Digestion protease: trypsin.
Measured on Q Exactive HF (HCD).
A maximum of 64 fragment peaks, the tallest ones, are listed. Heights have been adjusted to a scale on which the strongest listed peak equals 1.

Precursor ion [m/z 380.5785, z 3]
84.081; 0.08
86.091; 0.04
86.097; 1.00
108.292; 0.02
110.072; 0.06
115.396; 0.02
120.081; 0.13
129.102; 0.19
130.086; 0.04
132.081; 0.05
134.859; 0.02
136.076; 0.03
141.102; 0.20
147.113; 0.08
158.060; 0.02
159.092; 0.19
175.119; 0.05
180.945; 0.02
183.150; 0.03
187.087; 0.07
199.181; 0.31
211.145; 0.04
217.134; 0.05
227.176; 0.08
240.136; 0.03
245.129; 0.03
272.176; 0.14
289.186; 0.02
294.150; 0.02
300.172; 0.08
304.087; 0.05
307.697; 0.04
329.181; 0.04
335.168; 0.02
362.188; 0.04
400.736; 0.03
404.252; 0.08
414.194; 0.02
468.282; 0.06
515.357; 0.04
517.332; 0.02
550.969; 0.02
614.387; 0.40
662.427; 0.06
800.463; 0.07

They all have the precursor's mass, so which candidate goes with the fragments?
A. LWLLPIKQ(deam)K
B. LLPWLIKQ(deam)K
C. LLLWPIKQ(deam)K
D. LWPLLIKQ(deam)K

C (LLLWPIKQ(deam)K).

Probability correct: 98%
Marked peaks: [(86.10, "Imm-L/I"), (614.39, "y5"), (199.18, "a2"), (159.09, "Imm-W"), (129.10, "y1-H2O"), (272.18, "internal LW-CO"), (84.08, "Imm-K-NH3"), (404.25, "y3"), (227.18, "b2"), (300.17, "internal LW"), (147.11, "y1"), (800.46, "y6"), (468.28, "internal PIKQ(deam)"), (130.09, "y1-NH3"), (307.70, "y5²⁺"), (211.15, "internal PI"), (183.15, "internal PI-CO"), (400.74, "y6²⁺"), (517.33, "y4")]